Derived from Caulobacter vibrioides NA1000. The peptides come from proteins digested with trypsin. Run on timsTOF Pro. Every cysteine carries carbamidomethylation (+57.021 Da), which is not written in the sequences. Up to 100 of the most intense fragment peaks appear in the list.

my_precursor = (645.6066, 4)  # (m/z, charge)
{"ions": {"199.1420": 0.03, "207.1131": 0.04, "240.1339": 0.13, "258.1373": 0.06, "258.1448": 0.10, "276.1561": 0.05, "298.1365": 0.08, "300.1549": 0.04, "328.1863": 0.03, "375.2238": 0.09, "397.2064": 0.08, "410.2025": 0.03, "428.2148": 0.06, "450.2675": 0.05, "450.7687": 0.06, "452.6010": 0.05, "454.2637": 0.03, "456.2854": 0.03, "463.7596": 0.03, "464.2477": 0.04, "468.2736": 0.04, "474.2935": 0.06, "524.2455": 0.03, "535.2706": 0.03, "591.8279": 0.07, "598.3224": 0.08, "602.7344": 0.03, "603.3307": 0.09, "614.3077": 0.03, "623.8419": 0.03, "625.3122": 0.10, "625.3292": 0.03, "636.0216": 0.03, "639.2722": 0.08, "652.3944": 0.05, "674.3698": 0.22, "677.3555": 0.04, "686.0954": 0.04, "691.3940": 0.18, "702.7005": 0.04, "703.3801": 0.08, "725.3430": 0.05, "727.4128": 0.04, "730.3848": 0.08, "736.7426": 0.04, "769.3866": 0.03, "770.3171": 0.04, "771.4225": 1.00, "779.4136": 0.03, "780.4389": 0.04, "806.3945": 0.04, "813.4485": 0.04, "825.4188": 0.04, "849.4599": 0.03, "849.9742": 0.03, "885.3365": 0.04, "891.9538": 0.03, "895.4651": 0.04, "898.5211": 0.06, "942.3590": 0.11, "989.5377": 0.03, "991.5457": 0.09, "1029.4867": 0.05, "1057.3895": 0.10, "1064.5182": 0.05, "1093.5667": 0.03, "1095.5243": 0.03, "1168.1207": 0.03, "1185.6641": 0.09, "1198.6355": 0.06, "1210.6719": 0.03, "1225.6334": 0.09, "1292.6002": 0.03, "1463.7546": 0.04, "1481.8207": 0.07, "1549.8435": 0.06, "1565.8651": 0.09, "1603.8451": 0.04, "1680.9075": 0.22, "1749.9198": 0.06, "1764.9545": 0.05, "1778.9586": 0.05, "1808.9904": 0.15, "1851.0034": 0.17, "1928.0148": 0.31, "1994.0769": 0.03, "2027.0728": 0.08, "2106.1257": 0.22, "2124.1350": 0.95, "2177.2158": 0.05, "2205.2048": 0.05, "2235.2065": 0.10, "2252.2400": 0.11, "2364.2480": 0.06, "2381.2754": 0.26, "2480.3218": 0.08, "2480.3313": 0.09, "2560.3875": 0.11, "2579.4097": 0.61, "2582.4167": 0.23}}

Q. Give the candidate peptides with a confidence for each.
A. VVEKPVYVDRPVPSDKPAEVVEK
Estimated probability: 99%
Other candidates: none close

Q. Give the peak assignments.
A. 199.14 (b2), 258.14 (y2-H2O), 276.16 (y2), 300.15 (internal AEV), 328.19 (b3), 375.22 (y3), 397.21 (internal PAEV), 428.21 (internal PSDK), 450.27 (y8++), 450.77 (y8++ isotope), 454.26 (internal VEKP), 456.29 (b4), 474.29 (y4), 603.33 (y5), 636.02 (b17+++), 652.39 (b6), 674.37 (y6), 691.39 (b12++), 702.70 (b19+++), 730.38 (internal PVYVDR), 771.42 (y7), 1185.66 (b10), 1198.64 (y11), 1565.87 (b14), 1680.91 (b15), 1764.95 (y16), 1808.99 (b16), 1928.01 (y17), 2027.07 (y18), 2106.13 (b19), 2124.14 (y19), 2205.20 (b20), 2235.21 (y20-NH3), 2252.24 (y20), 2364.25 (y21-NH3), 2381.28 (y21), 2480.33 (y22), 2579.41 (p)

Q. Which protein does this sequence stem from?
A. Articulin (CCNA_00711, A0A0H3C5D9), residues 167 to 189.

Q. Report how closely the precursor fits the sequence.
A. The theoretical m/z is 645.6074, which gives an error of -1.3 ppm.